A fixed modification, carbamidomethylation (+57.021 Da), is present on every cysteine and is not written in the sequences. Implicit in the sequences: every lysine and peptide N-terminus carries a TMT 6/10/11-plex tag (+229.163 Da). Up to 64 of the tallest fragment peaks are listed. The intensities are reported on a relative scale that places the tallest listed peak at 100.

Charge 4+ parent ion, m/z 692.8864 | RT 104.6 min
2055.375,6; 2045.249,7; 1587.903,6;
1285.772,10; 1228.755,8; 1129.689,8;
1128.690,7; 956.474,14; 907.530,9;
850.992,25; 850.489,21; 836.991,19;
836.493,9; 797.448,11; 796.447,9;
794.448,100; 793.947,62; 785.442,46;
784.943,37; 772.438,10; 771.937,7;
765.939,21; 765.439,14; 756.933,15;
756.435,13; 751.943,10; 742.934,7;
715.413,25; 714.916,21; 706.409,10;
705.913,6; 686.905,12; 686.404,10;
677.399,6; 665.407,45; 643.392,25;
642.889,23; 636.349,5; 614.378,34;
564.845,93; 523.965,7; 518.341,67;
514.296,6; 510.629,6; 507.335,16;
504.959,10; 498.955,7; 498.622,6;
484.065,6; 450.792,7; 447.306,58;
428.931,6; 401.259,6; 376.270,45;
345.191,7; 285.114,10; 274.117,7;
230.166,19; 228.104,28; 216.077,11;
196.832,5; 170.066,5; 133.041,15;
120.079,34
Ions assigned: 376.270 y1 +K, 447.306 y2 +A, 518.341 y3 +A, 665.407 y4 +F, 796.447 y5 +M, 956.474 y6 +C, 345.191 b1 +D, 401.259 b3^2 +KV, 450.792 b4^2 +V, 507.335 b5^2 +L, 1128.690 b6 +D, 564.845 b6^2, 614.378 b7^2 +V, 642.889 b8^2 +G, 686.404 b9^2 +S, 714.916 b10^2 +G, 765.439 b11^2 +T, 793.947 b12^2 +G, 850.489 b13^2 +I, 677.399 b9-H2O^2, 705.913 b10-H2O^2, 706.409 b10-NH3^2, 756.435 b11-H2O^2, 784.943 b12-H2O^2, 785.442 b12-NH3^2, 274.117 internal-LC, 120.079 immonium F, 133.041 immonium C(cam), 230.166 whole tag, 643.392 b8^2 iso1, 686.905 b9^2 iso1, 715.413 b10^2 iso1, 756.933 b11-H2O^2 iso1, 765.939 b11^2 iso1, 794.448 b12^2 iso1, 850.992 b13^2 iso1, 1129.689 b6 iso1
Plausible peptides:
  DKVVLDVGSGTGILCMFAAK (confidence 99%)
Calculated monoisotopic mass: 2767.5585 Da
Error: -15.1 ppm
Matched intensity: 81%
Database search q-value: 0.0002
Protein match: Protein arginine N-methyltransferase 1 (Prmt1, Q9JIF0)
Location: 89-108
Species: Mus musculus
Order not shown by the fragments: K2-V3

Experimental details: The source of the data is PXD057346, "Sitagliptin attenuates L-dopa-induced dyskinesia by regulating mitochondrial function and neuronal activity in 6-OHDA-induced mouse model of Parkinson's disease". Origin (species): Mus musculus. Recorded for this sample: run type: fraction series; material: striatum; mixed conditions: vehicle + L-dopa and sitagliptin + L-dopa; fraction: fraction 03. Peptides were produced with trypsin as the protease. The instrument in this experiment was Orbitrap Exploris 240; ions were fragmented by HCD.